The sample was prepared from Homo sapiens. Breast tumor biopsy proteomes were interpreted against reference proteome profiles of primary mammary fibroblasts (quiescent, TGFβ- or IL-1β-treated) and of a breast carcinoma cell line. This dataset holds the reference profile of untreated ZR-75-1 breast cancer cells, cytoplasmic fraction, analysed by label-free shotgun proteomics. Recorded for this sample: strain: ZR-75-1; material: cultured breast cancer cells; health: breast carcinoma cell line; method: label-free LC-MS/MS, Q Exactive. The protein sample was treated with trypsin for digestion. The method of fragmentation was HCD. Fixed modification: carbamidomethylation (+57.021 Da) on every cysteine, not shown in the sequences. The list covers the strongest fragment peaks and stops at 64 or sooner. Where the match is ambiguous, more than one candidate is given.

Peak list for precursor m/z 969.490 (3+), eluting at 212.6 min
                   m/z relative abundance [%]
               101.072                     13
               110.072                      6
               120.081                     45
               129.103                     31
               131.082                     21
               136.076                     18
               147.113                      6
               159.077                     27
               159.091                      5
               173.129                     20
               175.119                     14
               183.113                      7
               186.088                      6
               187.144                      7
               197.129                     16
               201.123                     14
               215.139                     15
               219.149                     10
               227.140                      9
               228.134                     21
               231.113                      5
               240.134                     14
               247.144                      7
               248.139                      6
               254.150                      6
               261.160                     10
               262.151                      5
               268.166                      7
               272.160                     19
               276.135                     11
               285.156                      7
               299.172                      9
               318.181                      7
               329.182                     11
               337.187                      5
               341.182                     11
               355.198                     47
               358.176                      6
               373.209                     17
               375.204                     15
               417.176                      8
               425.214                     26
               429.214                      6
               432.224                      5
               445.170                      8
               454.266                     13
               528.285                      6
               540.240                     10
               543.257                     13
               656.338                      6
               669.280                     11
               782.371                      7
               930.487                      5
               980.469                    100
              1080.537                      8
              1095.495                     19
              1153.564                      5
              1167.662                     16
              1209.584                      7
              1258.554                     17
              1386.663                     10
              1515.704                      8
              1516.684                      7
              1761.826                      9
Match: SALTVQFVQGIFVEKYDPTIEDSYR picked at isotope +1 55%; or SALTVQ[+0.9840]FVQGIFVEKYDPTIEDSYR 15%; or SALTVQFVQ[+0.9840]GIFVEKYDPTIEDSYR 15%
Observed mass: 2905.448 Da (M+1 peak)
Annotated peaks (first sequence): 980.47 y8 | 355.20 b4-H2O | 120.08 imm. F | 159.08 b2 | 425.21 y3 | 228.13 int(VQ) | 131.08 a2 | 173.13 int(TV-CO) | 272.16 b3 | 1095.50 y9 | 136.08 imm. Y | 1258.55 y10 | 373.21 b4 | 197.13 int(LT-H2O) | 375.20 int(VQF) | 215.14 int(LT) | 201.12 int(TV) | 175.12 y1 | 101.07 imm. Q | 454.27 b5-H2O | 329.18 int(TVQ) | 276.14 int(QF) | 669.28 y5 | 261.16 int(IF) | 1386.66 y11 | 219.15 int(FV-CO) | 540.24 y4 | 1761.83 y14 | 299.17 int(QGI) | 1515.70 y12 | 285.16 int(VQG) | 183.11 int(TV-H2O) | 782.37 y6 | 247.14 int(FV) | 187.14 int(LT-CO) | 318.18 int(GIF) | 254.15 b3-H2O | 248.14 int(QF-CO) | 186.09 int(QG) | 432.22 int(FVQG) | 1153.56 y19^2